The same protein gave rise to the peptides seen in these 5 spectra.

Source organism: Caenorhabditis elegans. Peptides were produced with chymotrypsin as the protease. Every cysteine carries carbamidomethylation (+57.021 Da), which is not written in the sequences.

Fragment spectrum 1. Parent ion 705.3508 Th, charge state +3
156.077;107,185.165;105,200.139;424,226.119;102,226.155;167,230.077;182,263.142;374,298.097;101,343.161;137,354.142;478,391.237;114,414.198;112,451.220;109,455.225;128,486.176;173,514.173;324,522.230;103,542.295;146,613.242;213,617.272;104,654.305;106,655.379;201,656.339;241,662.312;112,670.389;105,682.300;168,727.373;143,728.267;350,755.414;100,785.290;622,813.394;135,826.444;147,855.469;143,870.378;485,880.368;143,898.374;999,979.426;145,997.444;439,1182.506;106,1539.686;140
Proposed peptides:
1. TDHCVDGIVANKDNIAKIM (0.99)
Fragment ions:
200.139,internal AK
230.077,internal DN
263.142,y2
298.097,internal HC
343.161,internal DNI
354.142,b3
391.237,y3
414.198,internal DNIA
486.176,a4
514.173,b4
613.242,b5
728.267,b6
785.290,b7
870.378,a8
880.368,b8-H2O
898.374,b8
979.426,b9-H2O
997.444,b9
1539.686,b14

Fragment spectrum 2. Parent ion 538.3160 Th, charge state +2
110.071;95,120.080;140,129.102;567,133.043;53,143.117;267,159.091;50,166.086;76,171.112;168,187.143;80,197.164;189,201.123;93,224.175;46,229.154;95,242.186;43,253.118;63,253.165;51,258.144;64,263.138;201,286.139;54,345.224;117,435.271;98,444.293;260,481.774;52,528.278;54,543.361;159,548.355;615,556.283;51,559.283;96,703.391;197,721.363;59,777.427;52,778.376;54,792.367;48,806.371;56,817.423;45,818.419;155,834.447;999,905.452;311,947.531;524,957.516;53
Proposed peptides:
1. KIGNDIRFL (0.99)
Fragment ions:
120.080,imm. F
143.117,internal IG-CO
171.112,internal IG
224.175,b2-H2O
242.186,b2
435.271,y3
528.278,b5
548.355,y4
777.427,y6
817.423,y7-NH3
834.447,y7
947.531,y8

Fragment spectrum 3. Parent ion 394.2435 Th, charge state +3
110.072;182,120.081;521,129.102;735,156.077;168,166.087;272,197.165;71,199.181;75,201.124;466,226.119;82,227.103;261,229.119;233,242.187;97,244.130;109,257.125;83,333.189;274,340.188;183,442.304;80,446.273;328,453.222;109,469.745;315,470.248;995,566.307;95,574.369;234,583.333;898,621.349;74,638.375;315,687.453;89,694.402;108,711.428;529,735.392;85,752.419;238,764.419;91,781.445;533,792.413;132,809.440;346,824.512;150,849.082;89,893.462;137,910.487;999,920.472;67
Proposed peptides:
1. KDIIKIGRTH (0.99)
Fragment ions:
110.072,imm. H
156.077,y1
226.119,b2-H2O
227.103,b2-NH3
244.130,b2
257.125,y2
340.188,b3-NH3
453.222,y4-NH3
470.248,y4
566.307,y5-NH3
583.333,y5
694.402,y6-NH3
711.428,y6
824.512,y7

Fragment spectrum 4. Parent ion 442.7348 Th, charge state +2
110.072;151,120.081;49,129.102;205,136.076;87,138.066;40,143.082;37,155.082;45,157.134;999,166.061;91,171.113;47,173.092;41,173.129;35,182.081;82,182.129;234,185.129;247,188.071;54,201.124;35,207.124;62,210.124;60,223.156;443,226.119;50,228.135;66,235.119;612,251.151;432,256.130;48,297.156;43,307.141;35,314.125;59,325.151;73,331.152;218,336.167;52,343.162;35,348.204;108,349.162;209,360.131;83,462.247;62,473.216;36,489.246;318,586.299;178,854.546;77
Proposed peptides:
1. ALNPHIGY (0.95)
Fragment ions:
110.072,imm. H
136.076,imm. Y
157.134,a2
182.081,y1
185.129,b2
348.204,internal PHI
349.162,internal NPH
462.247,internal LNPH
489.246,y4
586.299,y5

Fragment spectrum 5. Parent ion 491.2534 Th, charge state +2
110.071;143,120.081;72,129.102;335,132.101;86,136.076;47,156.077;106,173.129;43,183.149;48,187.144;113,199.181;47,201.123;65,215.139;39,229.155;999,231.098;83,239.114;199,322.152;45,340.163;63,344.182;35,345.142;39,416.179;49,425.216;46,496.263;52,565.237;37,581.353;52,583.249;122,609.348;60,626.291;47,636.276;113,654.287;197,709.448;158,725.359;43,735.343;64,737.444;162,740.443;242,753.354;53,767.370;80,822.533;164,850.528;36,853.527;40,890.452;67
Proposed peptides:
1. THTQDAVPL (0.99)
Fragment ions:
110.071,imm. H
132.101,y1
229.155,y2
239.114,b2
322.152,b3-H2O
340.163,b3
345.142,internal TQD
416.179,internal TQDA
565.237,b5-H2O
583.249,b5
626.291,a6
636.276,b6-H2O
654.287,b6
725.359,a7
735.343,b7-H2O
753.354,b7

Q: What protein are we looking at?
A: Probable fumarate hydratase, mitochondrial (fum-1, O17214).

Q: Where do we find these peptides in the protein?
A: KDIIKIGRTH (217-226), THTQDAVPL (225-233), KIGNDIRFL (328-336), TDHCVDGIVANKDNIAKIM (422-440), ALNPHIGY (449-456).

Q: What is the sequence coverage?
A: Of the 501 residues in the protein, the peptides cover 53, or 11%.